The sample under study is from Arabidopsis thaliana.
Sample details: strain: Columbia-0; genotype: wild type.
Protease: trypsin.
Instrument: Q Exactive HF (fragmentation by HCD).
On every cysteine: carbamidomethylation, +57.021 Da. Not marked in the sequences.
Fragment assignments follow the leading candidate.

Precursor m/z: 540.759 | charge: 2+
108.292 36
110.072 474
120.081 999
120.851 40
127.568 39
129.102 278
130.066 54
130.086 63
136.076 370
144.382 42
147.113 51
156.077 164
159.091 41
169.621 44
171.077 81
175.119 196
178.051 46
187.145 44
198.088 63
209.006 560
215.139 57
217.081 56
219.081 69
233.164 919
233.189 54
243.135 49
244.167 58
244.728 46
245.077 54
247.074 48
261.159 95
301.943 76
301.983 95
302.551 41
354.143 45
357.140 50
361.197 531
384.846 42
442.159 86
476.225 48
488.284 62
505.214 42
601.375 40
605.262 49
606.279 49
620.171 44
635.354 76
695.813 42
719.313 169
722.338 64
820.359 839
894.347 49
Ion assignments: 175.12 y1, 361.20 y2, 476.23 y3, 605.26 y4, 719.31 y5, 820.36 y6, 261.16 b2, 233.16 a2, 187.15 int IT-CO, 215.14 int IT, 217.08 int ED-CO, 245.08 int ED, 120.08 imm(F), 159.09 imm(W)
Likeliest peptide: FITNEDWR (0.99)
Mods: none
Molecular formula: C49H69N13O15
Monoisotopic mass: 1079.5036 Da
Explained intensity: 53%
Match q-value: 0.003
Neutral mass: 1079.503 Da